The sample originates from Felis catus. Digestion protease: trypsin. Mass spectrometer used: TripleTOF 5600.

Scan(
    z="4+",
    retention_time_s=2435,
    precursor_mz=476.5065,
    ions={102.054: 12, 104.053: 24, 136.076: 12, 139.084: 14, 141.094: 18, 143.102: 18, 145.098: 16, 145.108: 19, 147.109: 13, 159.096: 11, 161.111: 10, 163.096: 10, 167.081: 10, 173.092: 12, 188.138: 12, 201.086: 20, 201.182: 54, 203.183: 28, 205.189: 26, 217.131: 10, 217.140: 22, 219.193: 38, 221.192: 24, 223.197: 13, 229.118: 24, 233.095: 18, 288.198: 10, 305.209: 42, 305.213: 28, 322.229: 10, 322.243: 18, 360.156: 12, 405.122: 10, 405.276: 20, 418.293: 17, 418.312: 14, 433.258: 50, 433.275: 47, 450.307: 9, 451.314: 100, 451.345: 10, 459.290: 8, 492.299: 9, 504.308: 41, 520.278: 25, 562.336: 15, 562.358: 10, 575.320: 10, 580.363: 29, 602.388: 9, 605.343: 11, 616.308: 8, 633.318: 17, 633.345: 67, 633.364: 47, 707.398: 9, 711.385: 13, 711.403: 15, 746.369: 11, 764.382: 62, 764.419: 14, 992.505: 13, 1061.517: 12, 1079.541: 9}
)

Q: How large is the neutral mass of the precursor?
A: The expression (m/z − 1.00728) × 4 evaluates to 1901.997 Da.

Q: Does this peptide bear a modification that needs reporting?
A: Yes, the peptide carries an iTRAQ 8-plex tag on the N-terminus and an iTRAQ 8-plex tag on K11.

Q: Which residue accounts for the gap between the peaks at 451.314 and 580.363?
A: A gap of 129.049 fits glutamate (E), residue mass 129.043.

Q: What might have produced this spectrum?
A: (+304.21)-QAEMLDSLMEK(+304.21), 0.99

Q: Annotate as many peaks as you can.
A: 451.314 y1+, 633.345 b3+, 764.382 b4+, 433.275 b1+, 504.308 b2+, 580.363 y2+, 305.213 whole tag, 104.053 immonium M, 405.276 a1+, 711.403 y3+, 992.505 b6+, 1061.517 b7-H2O+, 102.054 immonium E, 746.369 b4-H2O+, 562.358 y2-H2O+, 1079.541 b7+

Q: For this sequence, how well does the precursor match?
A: The deviation from the calculated m/z of 476.5086 is -4.4 ppm.

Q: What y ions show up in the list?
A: y1, y2 and y3.

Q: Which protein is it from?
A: Adenylate kinase 2, mitochondrial (AK2, A0ABI8AP21), residues 109 to 119.